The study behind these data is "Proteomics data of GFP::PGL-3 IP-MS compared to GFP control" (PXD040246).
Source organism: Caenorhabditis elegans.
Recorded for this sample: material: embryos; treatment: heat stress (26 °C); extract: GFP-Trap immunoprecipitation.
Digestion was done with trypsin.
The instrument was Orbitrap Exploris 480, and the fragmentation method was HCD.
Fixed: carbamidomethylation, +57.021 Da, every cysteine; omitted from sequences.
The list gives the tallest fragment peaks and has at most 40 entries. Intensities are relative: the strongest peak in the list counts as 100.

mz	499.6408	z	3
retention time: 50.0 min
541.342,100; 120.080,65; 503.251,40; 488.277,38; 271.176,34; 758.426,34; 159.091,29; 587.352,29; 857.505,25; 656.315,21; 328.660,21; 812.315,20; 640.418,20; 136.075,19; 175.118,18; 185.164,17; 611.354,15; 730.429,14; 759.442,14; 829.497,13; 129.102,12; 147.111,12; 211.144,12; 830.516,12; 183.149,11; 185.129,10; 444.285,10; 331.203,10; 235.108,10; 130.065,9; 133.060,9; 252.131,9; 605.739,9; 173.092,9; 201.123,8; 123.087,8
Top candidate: RLGAVGGFVVPIVGR, probability 0.99
Modifications: none
Elemental formula: C69H117N21O16
Calculated mass: 1495.8987 Da
Precursor error: +1.2 ppm
Intensity explained: 51%
Protein: RING-type domain-containing protein (CELE_T20F5.6, P91482)
Observed mass: 1495.901 Da
Order not shown by the fragments: R1-G7, V13-G14
Interpreted peaks: [(120.080, "imm. F"), (175.118, "y1"), (183.149, "int PI-CO"), (211.144, "int PI"), (271.176, "y5(2+)"), (331.203, "y3"), (444.285, "y4"), (541.342, "y5"), (611.354, "b7"), (640.418, "y6"), (730.429, "a8"), (758.426, "b8"), (829.497, "a9"), (857.505, "b9")]